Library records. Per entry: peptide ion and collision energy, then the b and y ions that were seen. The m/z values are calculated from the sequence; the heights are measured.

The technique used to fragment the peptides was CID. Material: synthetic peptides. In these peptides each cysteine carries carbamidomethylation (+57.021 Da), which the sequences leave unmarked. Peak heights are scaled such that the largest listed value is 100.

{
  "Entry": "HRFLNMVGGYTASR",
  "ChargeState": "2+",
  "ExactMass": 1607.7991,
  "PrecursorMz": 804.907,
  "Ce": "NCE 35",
  "data": [[262.151,2,"y2"],[294.167,16,"b2"],[333.188,4,"y3"],[356.175,1,"y7(2+)"],[434.236,4,"y4"],[441.236,5,"b3"],[449.739,6,"b7(2+)"],[471.229,2,"y9(2+)"],[478.250,7,"b8(2+)"],[506.761,7,"b9(2+)"],[528.251,2,"y10(2+)"],[554.320,7,"b4"],[584.793,1,"y11(2+)"],[588.293,6,"b10(2+)"],[597.299,4,"y5"],[638.816,23,"b11(2+)"],[654.321,9,"y6"],[658.327,11,"y12(2+)"],[668.363,12,"b5"],[674.335,15,"b12(2+)"],[711.342,42,"y7"],[717.851,10,"b13(2+)"],[736.377,17,"y13(2+)"],[799.403,2,"b6"],[810.410,13,"y8"],[898.472,30,"b7"],[941.451,20,"y9"],[955.493,9,"b8"],[1012.515,10,"b9"],[1055.494,29,"y10"],[1168.578,28,"y11"],[1175.578,11,"b10"],[1276.625,3,"b11"],[1315.646,100,"y12"],[1347.663,10,"b12"],[1434.695,11,"b13"]]
}

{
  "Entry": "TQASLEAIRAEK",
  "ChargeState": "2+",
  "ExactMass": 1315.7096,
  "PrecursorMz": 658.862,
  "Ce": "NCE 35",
  "data": [[230.114,32,"b2"],[276.155,4,"y2"],[301.151,20,"b3"],[347.193,11,"y3"],[388.183,5,"b4"],[465.274,6,"y8(2+)"],[485.769,9,"b9(2+)"],[501.267,10,"b5"],[503.294,46,"y4"],[508.790,6,"y9(2+)"],[521.288,4,"b10(2+)"],[544.309,52,"y10(2+)"],[585.809,12,"b11(2+)"],[608.338,6,"y11(2+)"],[616.378,29,"y5"],[630.309,13,"b6"],[687.415,59,"y6"],[701.346,4,"b7"],[814.430,6,"b8"],[816.457,81,"y7"],[929.541,33,"y8"],[970.532,17,"b9"],[1016.573,59,"y9"],[1041.569,13,"b10"],[1087.611,100,"y10"],[1170.611,46,"b11"]]
}

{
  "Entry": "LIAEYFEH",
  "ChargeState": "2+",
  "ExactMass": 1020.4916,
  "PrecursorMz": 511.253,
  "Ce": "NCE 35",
  "data": [[227.175,25,"b2"],[285.119,1,"y2"],[298.213,5,"b3"],[398.169,11,"y6(2+)"],[427.255,5,"b4"],[432.188,4,"y3"],[454.711,3,"y7(2+)"],[590.318,2,"b5"],[595.251,11,"y4"],[724.294,10,"y5"],[737.387,1,"b6"],[795.331,100,"y6"],[908.415,2,"y7"]]
}